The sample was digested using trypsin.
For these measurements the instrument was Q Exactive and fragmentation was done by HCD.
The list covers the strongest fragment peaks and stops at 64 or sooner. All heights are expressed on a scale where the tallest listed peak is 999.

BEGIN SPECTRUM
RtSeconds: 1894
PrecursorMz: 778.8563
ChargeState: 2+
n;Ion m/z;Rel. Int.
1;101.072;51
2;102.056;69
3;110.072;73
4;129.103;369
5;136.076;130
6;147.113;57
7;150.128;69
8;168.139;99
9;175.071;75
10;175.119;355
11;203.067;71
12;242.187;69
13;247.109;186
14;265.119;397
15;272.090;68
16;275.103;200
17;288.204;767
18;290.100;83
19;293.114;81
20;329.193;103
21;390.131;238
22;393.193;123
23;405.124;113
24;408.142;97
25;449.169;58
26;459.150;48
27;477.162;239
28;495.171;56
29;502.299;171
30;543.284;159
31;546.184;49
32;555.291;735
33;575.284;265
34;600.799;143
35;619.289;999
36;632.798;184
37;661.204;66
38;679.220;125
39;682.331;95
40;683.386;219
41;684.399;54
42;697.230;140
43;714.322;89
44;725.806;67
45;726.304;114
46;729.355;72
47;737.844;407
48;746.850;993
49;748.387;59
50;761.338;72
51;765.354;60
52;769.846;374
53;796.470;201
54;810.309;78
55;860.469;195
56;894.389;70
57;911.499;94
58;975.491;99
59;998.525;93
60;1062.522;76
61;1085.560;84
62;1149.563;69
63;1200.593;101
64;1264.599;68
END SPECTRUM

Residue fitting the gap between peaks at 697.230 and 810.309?
Gap: 113.079 | Match: leucine or isoleucine (L/I) | Residue mass: 113.084

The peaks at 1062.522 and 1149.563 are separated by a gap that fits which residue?
Gap 87.041: serine (S), residue mass 87.032.

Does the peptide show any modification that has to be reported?
Yes, record oxidation on M12.

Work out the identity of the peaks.
y1 +R	175.119
y3 +AM(ox)	393.193
y5 +PE	619.289
y7 +LK	860.469
y8 +D	975.491
y9 +S	1062.522
y10 +S	1149.563
y10 2+	575.284
y11 +D	1264.599
y11 2+	632.798
y12 2+ +Y	714.322
b2 +EY	293.114
b3 +D	408.142
b4 +S	495.171
b6 +SD	697.230
b7 +L	810.309
y3-CH4SO	329.193
y5-CH4SO	555.291
y6-CH4SO	683.386
y7-CH4SO	796.470
y8-CH4SO	911.499
y9-CH4SO	998.525
y10-CH4SO	1085.560
y10-CH4SO 2+	543.284
y11-CH4SO	1200.593
y11-CH4SO 2+	600.799
y12-CH4SO 2+	682.331
b2-H2O	275.103
b3-H2O	390.131
b4-H2O	477.162
b6-H2O	679.220
a1	102.056
a2	265.119
precursor-CH4SO 2+	746.850
precursor-H2O 2+	769.846
internal SS	175.071
internal DS	203.067
internal LK	242.187
internal DSS-H2O	272.090
internal DSS	290.100
internal DSSD	405.124
imm(Y)	136.076

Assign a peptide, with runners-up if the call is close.
EYDSSDLKPEAM(ox)R
Chance of being right: 99%
Alternative assignments: none

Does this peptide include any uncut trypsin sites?
It has none.

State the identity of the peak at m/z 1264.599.
m/z 1264.599: y11, the last 11 residues (DSSDLKPEAMR), charge 1+.